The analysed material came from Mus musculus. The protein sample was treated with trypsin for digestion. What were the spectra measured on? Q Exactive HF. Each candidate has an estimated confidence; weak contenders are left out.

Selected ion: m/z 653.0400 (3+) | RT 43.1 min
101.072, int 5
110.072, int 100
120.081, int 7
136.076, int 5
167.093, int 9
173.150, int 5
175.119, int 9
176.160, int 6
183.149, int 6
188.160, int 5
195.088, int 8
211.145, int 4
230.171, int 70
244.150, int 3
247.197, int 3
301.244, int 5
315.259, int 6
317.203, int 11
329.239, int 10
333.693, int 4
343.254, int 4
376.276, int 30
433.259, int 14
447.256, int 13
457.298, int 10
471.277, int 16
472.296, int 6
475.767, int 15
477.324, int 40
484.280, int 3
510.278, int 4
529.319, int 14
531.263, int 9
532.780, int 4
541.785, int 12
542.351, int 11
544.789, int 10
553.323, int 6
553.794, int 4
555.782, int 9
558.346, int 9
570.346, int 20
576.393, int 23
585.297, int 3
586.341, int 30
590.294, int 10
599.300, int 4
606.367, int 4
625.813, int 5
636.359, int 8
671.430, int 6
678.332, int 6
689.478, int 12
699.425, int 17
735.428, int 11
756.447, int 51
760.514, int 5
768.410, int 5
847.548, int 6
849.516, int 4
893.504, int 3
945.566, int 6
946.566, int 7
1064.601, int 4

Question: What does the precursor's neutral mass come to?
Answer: With 1.00728 as the proton mass, (m/z − 1.00728) × 3 = 1956.098 Da.

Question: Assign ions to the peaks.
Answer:
- 376.276: y1
- 477.324: y2
- 576.393: y3
- 689.478: y4
- 760.514: y5
- 847.548: y6
- 1064.601: y8
- 329.239: b1
- 457.298: b2
- 586.341: b3
- 699.425: b4
- 756.447: b5
- 893.504: b6
- 447.256: b6++
- 475.767: b7++
- 555.782: b8++
- 599.300: b9++
- 590.294: b9-H2O++
- 625.813: b10-H2O++
- 301.244: a1
- 558.346: a3
- 671.430: a4
- 167.093: int GH-CO
- 195.088: int GH
- 101.072: immonium Q
- 110.072: immonium H
- 230.171: intact tag

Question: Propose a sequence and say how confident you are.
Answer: (tmt)-VQELGHGC(cam)SALVTK(tmt), very strong, 99%

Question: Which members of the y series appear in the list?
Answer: y1, y2, y3, y4, y5, y6 and y8.

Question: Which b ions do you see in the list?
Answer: b1, b2, b3, b4, b5, b6, b7, b8 and b9.